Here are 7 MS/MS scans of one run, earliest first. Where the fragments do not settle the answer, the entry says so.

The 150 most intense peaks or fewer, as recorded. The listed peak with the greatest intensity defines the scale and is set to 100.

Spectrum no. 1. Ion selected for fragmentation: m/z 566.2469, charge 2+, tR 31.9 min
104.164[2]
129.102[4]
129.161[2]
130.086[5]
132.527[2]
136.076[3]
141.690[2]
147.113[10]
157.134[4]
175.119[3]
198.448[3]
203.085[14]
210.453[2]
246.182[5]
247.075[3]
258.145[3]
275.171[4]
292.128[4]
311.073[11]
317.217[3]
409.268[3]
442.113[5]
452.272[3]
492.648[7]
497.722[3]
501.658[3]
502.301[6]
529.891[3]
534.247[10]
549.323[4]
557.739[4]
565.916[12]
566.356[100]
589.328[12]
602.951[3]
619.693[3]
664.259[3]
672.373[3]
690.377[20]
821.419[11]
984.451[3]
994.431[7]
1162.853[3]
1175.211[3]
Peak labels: 147.113 [y1 +K] | 246.182 [y2 +V] | 317.217 [y3 +A] | 502.301 [y5 +GQ] | 589.328 [y6 +S] | 690.377 [y7 +T] | 821.419 [y8 +M] | 984.451 [y9 +M[Dioxidation]] | 311.073 [b2 +M[Oxidation]M[Dioxidation]] | 442.113 [b3 +M] | 129.102 [y1-H2O] | 130.086 [y1-NH3] | 672.373 [y7-H2O] | 247.075 [b2-CH4SO] | 534.247 [parent-CH4SO++] | 557.739 [parent-NH3++]
ID: M[Oxidation]M[Dioxidation]MTSGQAVK
Estimated probability: 90%

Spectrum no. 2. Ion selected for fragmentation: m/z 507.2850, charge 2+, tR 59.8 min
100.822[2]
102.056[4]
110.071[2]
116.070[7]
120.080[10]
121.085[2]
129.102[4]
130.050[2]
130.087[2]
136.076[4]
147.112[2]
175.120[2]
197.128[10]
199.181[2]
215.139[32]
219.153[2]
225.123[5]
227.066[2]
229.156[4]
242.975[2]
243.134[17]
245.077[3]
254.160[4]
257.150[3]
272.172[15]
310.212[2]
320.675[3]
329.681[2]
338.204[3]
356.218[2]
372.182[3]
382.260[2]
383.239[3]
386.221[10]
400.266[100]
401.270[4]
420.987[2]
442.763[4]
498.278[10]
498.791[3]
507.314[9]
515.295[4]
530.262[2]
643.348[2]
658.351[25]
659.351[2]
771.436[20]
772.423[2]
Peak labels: 147.112 [y1 +K] | 400.266 [y3 +PR] | 515.295 [y4 +D] | 658.351 [y5 +E[Methyl]] | 329.681 [y5++] | 771.436 [y6 +I] | 386.221 [y6++] | 442.763 [y7++ +L] | 243.134 [b2 +EL] | 356.218 [b3 +I] | 129.102 [y1-H2O] | 130.087 [y1-NH3] | 383.239 [y3-NH3] | 320.675 [y5-H2O++] | 225.123 [b2-H2O] | 338.204 [b3-H2O] | 102.056 [a1] | 215.139 [a2] | 498.278 [parent-H2O++] | 229.156 [int(IE[Methyl]-CO)] | 254.160 [int(PR)] | 257.150 [int(IE[Methyl])] | 401.270 [y3 isotope] | 659.351 [y5 isotope]
ID: ELIE[Methyl]DPRK
Estimated probability: 90%

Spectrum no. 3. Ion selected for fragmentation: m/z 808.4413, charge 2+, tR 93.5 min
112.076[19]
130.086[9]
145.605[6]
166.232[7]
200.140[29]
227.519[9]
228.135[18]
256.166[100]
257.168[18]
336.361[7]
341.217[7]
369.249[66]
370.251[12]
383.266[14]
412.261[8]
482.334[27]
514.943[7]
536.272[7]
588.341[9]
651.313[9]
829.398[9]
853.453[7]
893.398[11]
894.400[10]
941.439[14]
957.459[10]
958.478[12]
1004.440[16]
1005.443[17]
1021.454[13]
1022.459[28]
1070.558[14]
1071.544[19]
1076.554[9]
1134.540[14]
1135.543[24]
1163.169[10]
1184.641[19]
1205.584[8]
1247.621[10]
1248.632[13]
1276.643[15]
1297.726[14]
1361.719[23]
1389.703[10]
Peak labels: 536.272 [y4] | 893.398 [y7 +NQD] | 1021.454 [y8 +Q] | 1134.540 [y9 +I] | 1247.621 [y10 +L] | 256.166 [b2 +VK[Formyl]] | 369.249 [b3 +L] | 482.334 [b4 +L] | 130.086 [y1-NH3] | 829.398 [y7-CH4SO] | 957.459 [y8-CH4SO] | 1004.440 [y8-NH3] | 383.266 [int(K[Formyl]LL)] | 257.168 [b2 isotope] | 370.251 [b3 isotope] | 894.400 [y7 isotope] | 1005.443 [y8-NH3 isotope] | 1248.632 [y10 isotope]
ID: VK[Formyl]LLIQNQDEM[Oxidation]LK
Estimated probability: 40%
Not ruled out: [Formyl]-VKLLIQNQDEM[Oxidation]LK - 25%; [Formyl]-VKILIQNQDEM[Oxidation]IK - 25%

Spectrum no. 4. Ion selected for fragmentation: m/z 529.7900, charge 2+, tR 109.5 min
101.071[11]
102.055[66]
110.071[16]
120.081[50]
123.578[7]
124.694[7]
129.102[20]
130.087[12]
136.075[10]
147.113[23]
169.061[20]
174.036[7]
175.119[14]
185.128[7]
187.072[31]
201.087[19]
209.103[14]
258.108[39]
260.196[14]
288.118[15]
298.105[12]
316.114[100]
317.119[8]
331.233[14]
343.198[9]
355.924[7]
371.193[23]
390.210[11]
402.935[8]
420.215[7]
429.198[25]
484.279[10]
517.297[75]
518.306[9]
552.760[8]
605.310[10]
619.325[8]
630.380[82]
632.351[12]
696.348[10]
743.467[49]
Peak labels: 147.113 [y1 +K] | 260.196 [y2 +I] | 331.233 [y3 +A] | 517.297 [y5 +GE] | 630.380 [y6 +I] | 743.467 [y7 +L] | 187.072 [b2 +[Formyl]-SA] | 316.114 [b3 +E] | 429.198 [b4 +L] | 129.102 [y1-H2O] | 130.087 [y1-NH3] | 169.061 [b2-H2O] | 298.105 [b3-H2O] | 288.118 [a3] | 185.128 [int(AI)] | 201.087 [int(AE)] | 258.108 [int(GEA)] | 371.193 [int(IGEA)] | 102.055 [immonium E] | 317.119 [b3 isotope]
ID: [Formyl]-SAELIGEAIK
Estimated probability: 85%

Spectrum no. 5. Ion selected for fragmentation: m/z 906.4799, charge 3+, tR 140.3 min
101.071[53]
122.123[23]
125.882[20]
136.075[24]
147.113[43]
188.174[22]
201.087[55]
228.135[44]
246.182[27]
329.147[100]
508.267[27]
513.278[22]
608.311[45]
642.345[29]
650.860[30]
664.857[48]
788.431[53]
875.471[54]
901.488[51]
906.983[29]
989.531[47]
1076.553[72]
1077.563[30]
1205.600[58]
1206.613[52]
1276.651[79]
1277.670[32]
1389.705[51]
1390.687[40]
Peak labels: 147.113 [y1 +K] | 246.182 [y2 +V] | 875.471 [y8] | 989.531 [y9 +N] | 1076.553 [y10 +S] | 1205.600 [y11 +E] | 1276.651 [y12 +A] | 1389.705 [y13 +L] | 901.488 [y16++ +K[Carbamidomethyl]NI] | 201.087 [b2 +AE] | 329.147 [b3 +Q] | 608.311 [b10++] | 664.857 [b11++ +I] | 228.135 [int(QV)] | 513.278 [int(NVK[Carbamidomethyl]N)] | 101.071 [immonium Q] | 1077.563 [y10 isotope] | 1206.613 [y11 isotope]
ID: AEQVFQNVK[Carbamidomethyl]NILAESNSSLDNIVK
Estimated probability: 40%

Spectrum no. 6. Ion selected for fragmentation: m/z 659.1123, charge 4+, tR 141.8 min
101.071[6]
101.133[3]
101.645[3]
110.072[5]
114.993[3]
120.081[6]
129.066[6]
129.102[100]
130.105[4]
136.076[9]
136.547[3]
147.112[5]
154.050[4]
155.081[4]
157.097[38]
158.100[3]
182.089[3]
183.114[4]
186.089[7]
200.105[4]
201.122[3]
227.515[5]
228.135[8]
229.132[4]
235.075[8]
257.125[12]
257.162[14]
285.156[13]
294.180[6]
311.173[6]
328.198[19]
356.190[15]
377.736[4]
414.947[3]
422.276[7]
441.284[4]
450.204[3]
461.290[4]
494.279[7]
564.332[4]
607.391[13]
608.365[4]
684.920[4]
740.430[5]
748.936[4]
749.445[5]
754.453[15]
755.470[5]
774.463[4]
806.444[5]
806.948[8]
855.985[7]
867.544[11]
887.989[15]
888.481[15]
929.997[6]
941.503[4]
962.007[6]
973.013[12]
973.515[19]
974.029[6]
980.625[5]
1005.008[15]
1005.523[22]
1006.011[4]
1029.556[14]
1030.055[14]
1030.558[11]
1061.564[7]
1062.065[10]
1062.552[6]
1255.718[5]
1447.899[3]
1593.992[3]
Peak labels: 147.112 [y1 +K] | 294.180 [y2 +F] | 422.276 [y3 +K] | 607.391 [y5 +GK] | 754.453 [y6 +F] | 377.736 [y6++] | 867.544 [y7 +L] | 980.625 [y8 +I] | 129.102 [y1-H2O] | 101.071 [immonium Q] | 120.081 [immonium F] | 136.076 [immonium Y] | 130.105 [y1-H2O isotope]
ID: SVAGAGVISMYDQLQMILFGKKFK picked at isotope +2
Estimated probability: 90%

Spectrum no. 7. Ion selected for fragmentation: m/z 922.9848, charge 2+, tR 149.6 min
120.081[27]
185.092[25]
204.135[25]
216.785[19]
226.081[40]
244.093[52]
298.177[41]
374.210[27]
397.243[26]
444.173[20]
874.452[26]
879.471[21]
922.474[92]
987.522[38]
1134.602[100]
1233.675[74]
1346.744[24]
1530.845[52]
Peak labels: nothing assigned
ID: none found

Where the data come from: The sample originates from Saccharomyces cerevisiae. Sample details: material: mitochondria. Proteolysis was carried out with trypsin. For these measurements the instrument was Orbitrap Exploris 480.